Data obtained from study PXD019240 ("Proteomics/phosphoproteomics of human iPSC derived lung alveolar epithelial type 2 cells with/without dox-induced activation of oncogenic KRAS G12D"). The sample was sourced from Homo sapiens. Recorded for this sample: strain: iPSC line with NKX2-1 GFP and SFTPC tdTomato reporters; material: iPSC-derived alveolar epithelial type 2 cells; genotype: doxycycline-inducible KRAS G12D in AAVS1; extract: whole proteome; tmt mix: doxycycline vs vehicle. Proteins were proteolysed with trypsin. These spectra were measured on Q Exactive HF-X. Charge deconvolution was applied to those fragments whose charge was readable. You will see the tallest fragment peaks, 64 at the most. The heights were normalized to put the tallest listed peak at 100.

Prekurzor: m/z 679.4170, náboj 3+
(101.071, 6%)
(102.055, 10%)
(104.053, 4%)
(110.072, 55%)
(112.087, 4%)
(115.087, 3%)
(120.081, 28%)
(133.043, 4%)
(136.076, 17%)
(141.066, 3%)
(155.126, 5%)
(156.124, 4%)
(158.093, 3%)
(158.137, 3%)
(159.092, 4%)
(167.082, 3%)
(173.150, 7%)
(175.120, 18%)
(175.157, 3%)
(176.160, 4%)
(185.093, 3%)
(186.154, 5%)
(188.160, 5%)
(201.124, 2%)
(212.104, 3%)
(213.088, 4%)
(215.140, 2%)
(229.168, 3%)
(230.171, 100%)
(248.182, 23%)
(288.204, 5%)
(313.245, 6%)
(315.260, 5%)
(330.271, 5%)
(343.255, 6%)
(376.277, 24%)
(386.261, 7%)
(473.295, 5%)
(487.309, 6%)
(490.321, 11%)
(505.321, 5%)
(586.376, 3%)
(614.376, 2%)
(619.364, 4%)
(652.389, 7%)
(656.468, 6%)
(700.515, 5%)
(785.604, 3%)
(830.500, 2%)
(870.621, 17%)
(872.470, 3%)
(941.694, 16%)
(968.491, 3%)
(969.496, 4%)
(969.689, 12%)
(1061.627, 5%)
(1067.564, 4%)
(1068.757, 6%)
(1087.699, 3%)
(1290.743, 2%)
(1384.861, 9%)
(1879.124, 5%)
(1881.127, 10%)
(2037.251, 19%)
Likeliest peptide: (+229.16)-IK(+229.16)IGVVGGSDFEK(+229.16)
Confidence: 99%
Also possible: n/a
Theoretical neutral mass: 2035.2286 Da; Backbone bonds with an ion: 8 of 12; Measured neutral mass: 2035.229 Da; Stretches of unproven order: I3-G4, G7-D10
Interpreted peaks:
(101.071, 6%) none
(102.055, 10%) immonium E
(104.053, 4%) none
(110.072, 55%) none
(112.087, 4%) none
(115.087, 3%) none
(120.081, 28%) immonium F
(133.043, 4%) none
(136.076, 17%) none
(141.066, 3%) none
(155.126, 5%) none
(156.124, 4%) none
(158.093, 3%) none
(158.137, 3%) none
(159.092, 4%) none
(167.082, 3%) none
(173.150, 7%) none
(175.120, 18%) none
(175.157, 3%) none
(176.160, 4%) none
(185.093, 3%) none
(186.154, 5%) none
(188.160, 5%) none
(201.124, 2%) none
(212.104, 3%) none
(213.088, 4%) none
(215.140, 2%) none
(229.168, 3%) none
(230.171, 100%) cleaved tag
(248.182, 23%) none
(288.204, 5%) none
(313.245, 6%) none
(315.260, 5%) a1
(330.271, 5%) none
(343.255, 6%) b1
(376.277, 24%) y1
(386.261, 7%) none
(473.295, 5%) none
(487.309, 6%) y2-H2O
(490.321, 11%) none
(505.321, 5%) y2
(586.376, 3%) none
(614.376, 2%) none
(619.364, 4%) none
(652.389, 7%) y3
(656.468, 6%) none
(700.515, 5%) b2
(785.604, 3%) a3
(830.500, 2%) none
(870.621, 17%) b4
(872.470, 3%) none
(941.694, 16%) a5
(968.491, 3%) y7
(969.496, 4%) y7 isotope
(969.689, 12%) b5
(1061.627, 5%) none
(1067.564, 4%) y8
(1068.757, 6%) b6
(1087.699, 3%) none
(1290.743, 2%) none
(1384.861, 9%) b10
(1879.124, 5%) none
(1881.127, 10%) none
(2037.251, 19%) none